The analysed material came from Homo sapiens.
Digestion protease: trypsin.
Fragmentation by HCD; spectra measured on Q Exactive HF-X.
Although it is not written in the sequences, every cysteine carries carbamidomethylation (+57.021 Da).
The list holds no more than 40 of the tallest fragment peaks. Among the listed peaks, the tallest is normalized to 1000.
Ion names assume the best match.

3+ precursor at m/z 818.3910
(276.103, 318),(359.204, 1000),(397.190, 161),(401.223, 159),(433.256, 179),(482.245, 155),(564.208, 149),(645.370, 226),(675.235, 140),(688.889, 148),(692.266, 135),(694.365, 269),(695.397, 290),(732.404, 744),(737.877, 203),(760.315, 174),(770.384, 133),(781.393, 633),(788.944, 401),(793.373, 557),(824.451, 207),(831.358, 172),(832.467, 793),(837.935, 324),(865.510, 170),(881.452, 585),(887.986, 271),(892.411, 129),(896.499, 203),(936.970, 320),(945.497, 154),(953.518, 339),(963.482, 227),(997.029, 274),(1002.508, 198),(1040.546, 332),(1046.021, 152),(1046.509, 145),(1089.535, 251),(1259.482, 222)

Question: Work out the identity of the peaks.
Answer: 276.103 (b3), 359.204 (y3), 397.190 (y6++), 433.256 (y8-H3PO4++), 482.245 (y8++), 564.208 (b6), 645.370 (y12-H3PO4++), 675.235 (b7-NH3), 688.889 (y13-H3PO4++), 692.266 (b7), 694.365 (y12++), 695.397 (y6-H3PO4), 732.404 (y14-H3PO4++), 737.877 (y13++), 781.393 (y14++), 788.944 (y15-H3PO4++), 793.373 (y6), 832.467 (y16-H3PO4++), 837.935 (y15++), 865.510 (y8-H3PO4), 881.452 (y16++), 896.499 (y17-H3PO4++), 936.970 (y17-NH3++), 953.518 (y18-H3PO4++), 963.482 (y8), 997.029 (y19-H3PO4++), 1002.508 (y18++), 1040.546 (y20-H3PO4++), 1046.021 (y19++), 1089.535 (y20++)

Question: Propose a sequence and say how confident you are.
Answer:
#1 AGM(+15.99)SSNQSISSPVLDAVPRT(+79.97)PSR (prob. 95%)

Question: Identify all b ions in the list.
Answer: b3, b6 and b7.